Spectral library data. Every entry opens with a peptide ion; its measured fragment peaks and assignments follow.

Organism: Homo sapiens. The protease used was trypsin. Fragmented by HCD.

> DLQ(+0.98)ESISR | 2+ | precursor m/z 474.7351
138.092 = 1
141.102 = 3
155.118 = 1
156.102 = 2
158.093 = 1 <y1-17>
173.129 = 1
175.119 = 6 <y1>
183.113 = 7
184.097 = 2
195.076 = 1
201.123 = 100 <a2>
211.107 = 1 <b2-18>
213.086 = 1
215.138 = 1 <internal LQ(+0.98)-28>
229.118 = 23 <b2>
231.098 = 1 <internal Q(+0.98)E-28>
231.637 = 1 <y4(2+)>
241.082 = 3 <internal Q(+0.98)E-18>
243.134 = 2 <internal LQ(+0.98)>
245.124 = 4 <y2-17>
246.124 = 1
259.092 = 3 <internal Q(+0.98)E>
262.151 = 17 <y2>
312.155 = 2
328.113 = 2
351.182 = 8
358.161 = 4 <b3>
375.235 = 7 <y3>
395.192 = 3
413.202 = 2
444.257 = 1 <y4-18>
462.267 = 34 <y4>
502.323 = 1
573.299 = 6 <y5-18>
591.310 = 49 <y5>
646.377 = 1
684.329 = 2
701.353 = 1
702.342 = 16 <y6-18>
719.368 = 10
720.352 = 67 <y6>
749.368 = 1
843.422 = 2
Match confidence: 99%